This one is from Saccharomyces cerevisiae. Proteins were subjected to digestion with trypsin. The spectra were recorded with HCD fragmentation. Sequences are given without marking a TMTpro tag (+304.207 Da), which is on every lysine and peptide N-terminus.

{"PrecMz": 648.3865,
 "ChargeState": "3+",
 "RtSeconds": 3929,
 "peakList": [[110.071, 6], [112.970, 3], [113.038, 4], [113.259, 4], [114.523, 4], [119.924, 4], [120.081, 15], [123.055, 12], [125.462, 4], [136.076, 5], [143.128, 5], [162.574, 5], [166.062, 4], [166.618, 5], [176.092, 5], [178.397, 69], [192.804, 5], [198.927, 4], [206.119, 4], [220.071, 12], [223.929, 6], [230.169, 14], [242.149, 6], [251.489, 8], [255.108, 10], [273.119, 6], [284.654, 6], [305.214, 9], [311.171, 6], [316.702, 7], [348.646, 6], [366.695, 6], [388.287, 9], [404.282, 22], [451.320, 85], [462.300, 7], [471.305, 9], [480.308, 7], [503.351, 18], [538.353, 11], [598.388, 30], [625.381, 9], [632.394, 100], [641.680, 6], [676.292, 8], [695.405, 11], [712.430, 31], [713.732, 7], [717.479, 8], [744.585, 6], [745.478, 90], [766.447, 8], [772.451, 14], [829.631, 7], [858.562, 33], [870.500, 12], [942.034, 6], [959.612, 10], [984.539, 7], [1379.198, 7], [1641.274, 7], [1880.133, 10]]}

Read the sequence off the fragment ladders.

For the precursor at m/z 648.3865 in charge state 3+, the neutral mass is 1942.138 Da.

The y ladder begins at 19.018 (water plus a proton) and is read from the C-terminus:
y1 451.320: +432.302 = K(+304.21)
y2 598.388: +147.068 = F
y3 712.430: +114.042 = N
y5 870.500: +158.070 = a gap that may be A + S, or G + T (this step gives no order)
y6 984.539: +114.039 = N
Beyond the last y ion, up to the whole peptide (MH+): 958.61 = a gap, not read here

b series, read from the N-terminus, starting from a proton (1.007):
b1 404.282: +403.275 = V with the terminal +304.21
b2 503.351: +99.069 = V
b3 632.394: +129.043 = E
b4 745.478: +113.084 = L/I
b5 858.562: +113.084 = L/I
b6 959.612: +101.050 = T

What the steps support is VVELLTN(158.070 Da)NFK; they leave the rest open. Read L as L or I.

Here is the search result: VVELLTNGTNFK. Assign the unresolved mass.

GT weighs 158.069, for the gap of 158.070.
Whole peptide: calculated 1942.138 Da, measured 1942.138.

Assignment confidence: very strong
Annotated peaks: 451.32 (y1 +K), 598.39 (y2 +F), 712.43 (y3 +N), 870.50 (y5 +GT), 984.54 (y6 +N), 404.28 (b1 +V), 503.35 (b2 +V), 632.39 (b3 +E), 745.48 (b4 +L), 858.56 (b5 +L), 959.61 (b6 +T), 695.41 (y3-17), 717.48 (a4), 255.11 (int(TNG-18)), 273.12 (int(TNG)), 120.08 (immonium F), 305.21 (tag ion)